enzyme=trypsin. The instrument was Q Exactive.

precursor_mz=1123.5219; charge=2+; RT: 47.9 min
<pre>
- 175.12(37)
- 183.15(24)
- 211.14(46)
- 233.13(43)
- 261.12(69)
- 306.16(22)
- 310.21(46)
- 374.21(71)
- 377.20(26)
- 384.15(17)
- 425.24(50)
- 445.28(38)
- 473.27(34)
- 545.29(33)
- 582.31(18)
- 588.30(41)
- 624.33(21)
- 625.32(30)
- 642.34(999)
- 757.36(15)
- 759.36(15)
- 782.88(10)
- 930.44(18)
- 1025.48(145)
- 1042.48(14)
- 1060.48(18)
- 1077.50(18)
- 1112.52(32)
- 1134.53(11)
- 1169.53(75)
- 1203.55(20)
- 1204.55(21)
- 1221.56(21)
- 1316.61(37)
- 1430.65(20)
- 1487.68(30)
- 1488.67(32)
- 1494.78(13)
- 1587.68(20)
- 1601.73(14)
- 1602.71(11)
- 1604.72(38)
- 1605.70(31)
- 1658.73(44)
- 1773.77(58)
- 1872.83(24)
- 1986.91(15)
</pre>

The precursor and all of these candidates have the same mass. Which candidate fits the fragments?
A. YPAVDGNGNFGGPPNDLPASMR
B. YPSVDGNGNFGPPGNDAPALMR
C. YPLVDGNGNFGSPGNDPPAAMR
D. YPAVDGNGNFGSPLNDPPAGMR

Answer: C (YPLVDGNGNFGSPGNDPPAAMR).

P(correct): 99%
Fragment annotation: 175.12: y1, 183.15: internal-PL-CO, 211.14: internal-PL, 233.13: a2, 261.12: b2, 306.16: y2, 310.21: internal-PLV, 374.21: b3, 377.20: y3, 384.15: internal-PGND, 425.24: internal-PLVD, 445.28: a4, 473.27: b4, 545.29: y5, 588.30: b5, 625.32: y6-NH3, 642.34: y6, 757.36: y7, 759.36: b7, 930.44: b9, 1025.48: y10, 1060.48: b10-NH3, 1077.50: b10, 1112.52: y11, 1134.53: b11, 1169.53: y12, 1203.55: b12-H2O, 1204.55: b12-H2O M+1, 1221.56: b12, 1316.61: y13, 1430.65: y14, 1487.68: y15, 1587.68: b16-NH3, 1601.73: y16, 1604.72: b16, 1658.73: y17, 1773.77: y18, 1872.83: y19